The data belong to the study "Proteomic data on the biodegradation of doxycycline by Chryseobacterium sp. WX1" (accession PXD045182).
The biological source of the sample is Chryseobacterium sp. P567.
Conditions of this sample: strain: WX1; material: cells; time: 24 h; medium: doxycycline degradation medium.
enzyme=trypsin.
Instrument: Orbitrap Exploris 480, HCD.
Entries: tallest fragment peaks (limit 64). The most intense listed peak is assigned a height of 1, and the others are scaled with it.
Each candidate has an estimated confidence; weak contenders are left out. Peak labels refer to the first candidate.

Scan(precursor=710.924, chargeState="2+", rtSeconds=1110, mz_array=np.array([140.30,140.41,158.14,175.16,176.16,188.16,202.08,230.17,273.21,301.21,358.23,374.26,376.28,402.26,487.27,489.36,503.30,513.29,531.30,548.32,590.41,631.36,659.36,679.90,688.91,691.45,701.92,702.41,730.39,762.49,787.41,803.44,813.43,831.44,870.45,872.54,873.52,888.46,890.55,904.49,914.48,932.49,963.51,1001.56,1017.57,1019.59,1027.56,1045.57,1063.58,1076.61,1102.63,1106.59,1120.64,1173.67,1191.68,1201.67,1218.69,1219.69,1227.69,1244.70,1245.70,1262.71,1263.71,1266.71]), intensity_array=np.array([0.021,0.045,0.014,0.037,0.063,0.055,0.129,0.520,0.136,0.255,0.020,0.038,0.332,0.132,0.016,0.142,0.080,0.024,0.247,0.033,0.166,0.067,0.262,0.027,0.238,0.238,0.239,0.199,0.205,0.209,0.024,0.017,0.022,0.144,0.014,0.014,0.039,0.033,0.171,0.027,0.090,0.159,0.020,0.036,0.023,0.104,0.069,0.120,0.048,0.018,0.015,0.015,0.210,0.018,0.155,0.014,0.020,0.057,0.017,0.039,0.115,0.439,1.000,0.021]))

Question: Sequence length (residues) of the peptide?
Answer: 9 residues.

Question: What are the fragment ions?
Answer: 376.28 [y_1] | 489.36 [y_2] | 590.41 [y_3] | 691.45 [y_4] | 762.49 [y_5] | 890.55 [y_6] | 1019.59 [y_7] | 1120.64 [y_8] | 301.21 [b_1] | 402.26 [b_2] | 531.30 [b_3] | 659.36 [b_4] | 730.39 [b_5] | 831.44 [b_6] | 932.49 [b_7] | 1045.57 [b_8] | 872.54 [y_6-H2O] | 873.52 [y_6-NH3] | 1102.63 [y_8-H2O] | 513.29 [b_3-H2O] | 813.43 [b_6-H2O] | 914.48 [b_7-H2O] | 1027.56 [b_8-H2O] | 273.21 [a_1] | 374.26 [a_2] | 503.30 [a_3] | 631.36 [a_4] | 803.44 [a_6] | 904.49 [a_7] | 1017.57 [a_8] | 701.92 [precursor-H2O²⁺] | 702.41 [precursor-NH3²⁺] | 230.17 [cleaved tag]

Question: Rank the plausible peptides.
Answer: (tmt)-ATEQATTLK(tmt)
Match confidence: firm, 99%